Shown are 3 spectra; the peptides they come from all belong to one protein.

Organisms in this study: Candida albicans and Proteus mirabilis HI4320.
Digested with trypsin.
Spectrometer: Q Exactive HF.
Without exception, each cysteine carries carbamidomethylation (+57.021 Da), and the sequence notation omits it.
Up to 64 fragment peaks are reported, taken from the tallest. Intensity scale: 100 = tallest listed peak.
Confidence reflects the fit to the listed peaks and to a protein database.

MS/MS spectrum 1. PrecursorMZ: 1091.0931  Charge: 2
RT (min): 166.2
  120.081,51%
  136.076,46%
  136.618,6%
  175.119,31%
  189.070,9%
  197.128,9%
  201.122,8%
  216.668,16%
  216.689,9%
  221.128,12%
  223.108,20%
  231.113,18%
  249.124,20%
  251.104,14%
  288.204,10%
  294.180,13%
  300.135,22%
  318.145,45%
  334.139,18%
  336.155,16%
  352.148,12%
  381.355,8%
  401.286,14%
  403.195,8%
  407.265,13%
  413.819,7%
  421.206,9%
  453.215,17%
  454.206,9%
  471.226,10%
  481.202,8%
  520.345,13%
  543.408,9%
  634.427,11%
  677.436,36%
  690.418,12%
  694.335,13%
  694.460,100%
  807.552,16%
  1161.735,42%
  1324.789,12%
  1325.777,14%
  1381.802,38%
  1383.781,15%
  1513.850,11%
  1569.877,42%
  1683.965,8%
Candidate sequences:
  FTSYIGMGYAPSVLPPVILR (confidence 0.99)
Assignments:
F immonium	120.081
Y immonium	136.076
y1	175.119
GM internal	189.070
PV internal	197.128
a2	221.128
SY-CO internal	223.108
b2-H2O	231.113
b2	249.124
SY internal	251.104
y2	288.204
PPV internal	294.180
b3-H2O	318.145
TSY-H2O internal	334.139
b3	336.155
TSY internal	352.148
y3	401.286
VLPP internal	407.265
SYIG internal	421.206
b4-H2O	481.202
y6-NH3	677.436
y6	694.460
y7	807.552
y11	1161.735
y12	1324.789
y13	1381.802
y15	1569.877

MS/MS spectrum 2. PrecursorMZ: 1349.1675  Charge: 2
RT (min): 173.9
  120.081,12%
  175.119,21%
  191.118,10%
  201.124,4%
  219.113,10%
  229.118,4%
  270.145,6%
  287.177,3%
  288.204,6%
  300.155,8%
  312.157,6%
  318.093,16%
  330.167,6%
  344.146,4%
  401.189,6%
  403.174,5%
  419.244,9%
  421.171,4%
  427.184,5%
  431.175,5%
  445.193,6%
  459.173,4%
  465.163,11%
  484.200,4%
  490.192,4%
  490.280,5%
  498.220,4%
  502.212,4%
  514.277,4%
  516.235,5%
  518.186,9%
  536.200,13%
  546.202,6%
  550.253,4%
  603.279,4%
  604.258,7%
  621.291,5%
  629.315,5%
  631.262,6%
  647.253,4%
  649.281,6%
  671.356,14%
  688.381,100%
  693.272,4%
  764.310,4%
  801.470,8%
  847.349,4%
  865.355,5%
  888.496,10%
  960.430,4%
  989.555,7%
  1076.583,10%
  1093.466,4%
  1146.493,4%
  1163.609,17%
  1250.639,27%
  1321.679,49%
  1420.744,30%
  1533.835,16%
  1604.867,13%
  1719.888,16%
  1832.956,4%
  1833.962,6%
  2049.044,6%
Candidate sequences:
  AFSDDIDTLDALVASSSTSIPTAMLR (confidence 0.99)
Assignments:
F immonium	120.081
y1	175.119
a2	191.118
SI internal	201.124
b2	219.113
DI internal	229.118
PTA internal	270.145
y2	288.204
LDA internal	300.155
IDT-H2O internal	312.157
SDD internal	318.093
IDT internal	330.167
DDI internal	344.146
y3	419.244
b4	421.171
SDDI internal	431.175
DIDT internal	445.193
DDID internal	459.173
FSDD internal	465.163
y4	490.280
b5-H2O	518.186
b5	536.200
a6	621.291
b6	649.281
y6-NH3	671.356
y6	688.381
b7	764.310
y7	801.470
b8-H2O	847.349
b8	865.355
y8	888.496
b9-H2O	960.430
y9	989.555
y10	1076.583
b10	1093.466
b11-H2O	1146.493
y11	1163.609
y12	1250.639
y13	1321.679
y14	1420.744
y15	1533.835
y16	1604.867
y17	1719.888
y20	2049.044

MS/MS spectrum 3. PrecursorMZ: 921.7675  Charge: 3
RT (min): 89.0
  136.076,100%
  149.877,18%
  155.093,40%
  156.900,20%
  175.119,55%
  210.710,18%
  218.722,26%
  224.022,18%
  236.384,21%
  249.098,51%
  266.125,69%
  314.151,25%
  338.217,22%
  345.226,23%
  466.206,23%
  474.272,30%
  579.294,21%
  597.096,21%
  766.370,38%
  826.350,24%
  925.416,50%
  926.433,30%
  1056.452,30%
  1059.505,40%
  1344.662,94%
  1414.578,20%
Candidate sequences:
  HQAELSCVMVTYPSTHGVYEEGIR (confidence 0.99)
Assignments:
Y immonium	136.076
y1	175.119
b2-NH3	249.098
b2	266.125
y3	345.226
b4	466.206
y4	474.272
b5	579.294
y6	766.370
b7	826.350
b8	925.416
b9	1056.452
y9	1059.505
y12	1344.662

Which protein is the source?
Glycine dehydrogenase (decarboxylating) (gcvP, B4F0N7, Proteus mirabilis).

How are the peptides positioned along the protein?
FTSYIGMGYAPSVLPPVILR (81-100), AFSDDIDTLDALVASSSTSIPTAMLR (444-469), HQAELSCVMVTYPSTHGVYEEGIR (642-665).

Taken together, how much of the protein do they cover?
covered=70; length=958 residues; coverage=7%